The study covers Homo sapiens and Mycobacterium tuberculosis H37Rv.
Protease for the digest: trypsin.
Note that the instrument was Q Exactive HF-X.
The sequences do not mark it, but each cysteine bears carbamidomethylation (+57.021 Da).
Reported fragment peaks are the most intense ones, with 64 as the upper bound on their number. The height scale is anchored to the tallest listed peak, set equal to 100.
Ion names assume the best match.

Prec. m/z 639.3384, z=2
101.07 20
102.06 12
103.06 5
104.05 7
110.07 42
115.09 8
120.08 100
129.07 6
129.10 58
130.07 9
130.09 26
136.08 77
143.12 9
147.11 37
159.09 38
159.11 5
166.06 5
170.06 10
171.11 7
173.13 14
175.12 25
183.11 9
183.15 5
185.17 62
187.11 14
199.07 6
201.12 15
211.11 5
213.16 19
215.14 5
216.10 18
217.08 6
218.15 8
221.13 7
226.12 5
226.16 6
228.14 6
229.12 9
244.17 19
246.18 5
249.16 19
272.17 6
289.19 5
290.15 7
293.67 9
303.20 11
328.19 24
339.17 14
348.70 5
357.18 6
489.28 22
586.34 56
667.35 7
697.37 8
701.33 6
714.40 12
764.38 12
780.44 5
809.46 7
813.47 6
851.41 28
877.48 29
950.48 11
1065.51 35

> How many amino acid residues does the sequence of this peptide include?
The peptide has 12 residues.

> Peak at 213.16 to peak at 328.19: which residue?
Observed 115.03, residue mass 115.03, matched to aspartate (D).

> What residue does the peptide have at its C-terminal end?
Lysine, written K.

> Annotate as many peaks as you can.
y1+ +K 147.11, y2+ +V 246.18, y3+ +G 303.20, y4+ +W 489.28, y7+ +GSM 764.38, y8+ +S 851.41, y9+ +V 950.48, y10+ +D 1065.51, b2+ +VI 213.16, b3+ +D 328.19, y1-H2O+ 129.10, y1-NH3+ 130.09, a2+ 185.17, imm(M) 104.05, imm(W) 159.09

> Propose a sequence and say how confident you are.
{"VIDVSGSMWGVK": "99%"}